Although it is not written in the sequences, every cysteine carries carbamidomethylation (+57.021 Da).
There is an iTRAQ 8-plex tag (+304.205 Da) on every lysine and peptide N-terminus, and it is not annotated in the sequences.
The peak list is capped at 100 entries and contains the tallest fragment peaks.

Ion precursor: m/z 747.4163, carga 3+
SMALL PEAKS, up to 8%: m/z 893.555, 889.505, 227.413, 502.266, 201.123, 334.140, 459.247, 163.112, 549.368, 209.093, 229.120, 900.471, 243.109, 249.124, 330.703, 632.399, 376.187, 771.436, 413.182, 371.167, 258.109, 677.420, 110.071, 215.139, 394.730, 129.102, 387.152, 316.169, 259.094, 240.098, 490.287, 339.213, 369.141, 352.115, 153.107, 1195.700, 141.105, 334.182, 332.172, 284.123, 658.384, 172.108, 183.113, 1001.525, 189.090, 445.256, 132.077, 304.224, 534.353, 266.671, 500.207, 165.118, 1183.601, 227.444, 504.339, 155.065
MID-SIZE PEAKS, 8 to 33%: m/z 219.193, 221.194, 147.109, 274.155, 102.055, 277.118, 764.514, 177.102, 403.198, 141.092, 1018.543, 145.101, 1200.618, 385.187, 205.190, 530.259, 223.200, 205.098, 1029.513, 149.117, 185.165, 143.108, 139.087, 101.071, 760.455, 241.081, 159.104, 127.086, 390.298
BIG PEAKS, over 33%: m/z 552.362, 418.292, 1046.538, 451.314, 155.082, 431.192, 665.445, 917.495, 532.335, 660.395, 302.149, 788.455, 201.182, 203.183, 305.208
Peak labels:
- y1+, 451.314
- y2+, 552.362
- y3+, 665.445
- y4+, 764.514
- y5+, 893.555
- b1+, 418.292
- b2+, 532.335
- b3+, 660.395
- b4+, 788.455
- b5+, 917.495
- b6+, 1046.538
- b8+, 1200.618
- y2-H2O+, 534.353
- b5-NH3+, 900.471
- b6-NH3+, 1029.513
- a1+, 390.298
- a2+, 504.339
- a3+, 632.399
- a4+, 760.455
- a5+, 889.505
- a6+, 1018.543
- internal-PG-CO, 127.086
- internal-PG, 155.082
- internal-GF-CO, 177.102
- internal-GF, 205.098
- internal-IT, 215.139
- internal-QE-H2O, 240.098
- internal-NQ, 243.109
- internal-FE-CO, 249.124
- internal-QE, 258.109
- internal-FE, 277.118
- internal-EPG, 284.123
- internal-PGF, 302.149
- internal-GFE, 334.140
- internal-NQQ, 371.167
- internal-FEV, 376.187
- internal-EPGF, 431.192
- internal-NQQE, 500.207
- internal-PGFEV, 530.259
- Q immonium, 101.071
- E immonium, 102.055
- cleaved tag, 305.208
Putative peptide: INQQEEPGFEVITK
How sure: secure
Also possible: none in contention
Modifications: only the fixed ones
Calculated mass: 2239.2310 Da
Error: -1.7 ppm
Bonds covered: 12 of 13
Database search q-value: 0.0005
Neutral mass: 2239.227 Da

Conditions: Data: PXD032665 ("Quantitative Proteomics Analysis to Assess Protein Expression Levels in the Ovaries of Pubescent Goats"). Biological source: Capra hircus. Recorded for this sample: strain: Anhui white goat; material: ovary; itraq mix: prepubertal and pubertal ovaries. Proteins were proteolysed with trypsin. The mass spectrometer was Q Exactive HF.